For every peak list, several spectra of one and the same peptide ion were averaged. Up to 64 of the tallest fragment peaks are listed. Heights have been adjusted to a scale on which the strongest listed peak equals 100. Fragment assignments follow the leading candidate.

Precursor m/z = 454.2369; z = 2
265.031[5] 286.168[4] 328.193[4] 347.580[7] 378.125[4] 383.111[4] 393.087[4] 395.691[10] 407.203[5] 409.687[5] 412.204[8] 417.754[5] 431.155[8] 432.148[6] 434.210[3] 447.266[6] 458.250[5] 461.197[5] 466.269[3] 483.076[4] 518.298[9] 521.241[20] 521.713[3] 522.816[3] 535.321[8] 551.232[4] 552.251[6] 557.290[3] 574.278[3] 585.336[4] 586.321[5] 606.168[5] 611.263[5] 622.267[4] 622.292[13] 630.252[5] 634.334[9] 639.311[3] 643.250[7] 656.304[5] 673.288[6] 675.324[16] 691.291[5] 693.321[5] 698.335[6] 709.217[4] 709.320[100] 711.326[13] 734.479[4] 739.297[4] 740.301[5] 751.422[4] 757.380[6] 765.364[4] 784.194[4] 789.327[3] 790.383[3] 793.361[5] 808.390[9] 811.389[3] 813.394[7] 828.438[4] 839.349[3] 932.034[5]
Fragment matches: y3 = 434.210, y4 = 521.241, y5 = 622.292, y6 = 709.320, y7 = 808.390, b3 = 286.168, y7-H2O = 790.383, y7-H2O^2+ = 395.691
Suggested sequence: VVSTSVC[Carbamidomethyl]R 0.99
Elemental formula: C36H66N12O13S; Calculated monoisotopic mass: 906.4593 Da; Order not shown by the fragments: V6-R8

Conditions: The sample derives from Zea mays. Fragmentation used: CID.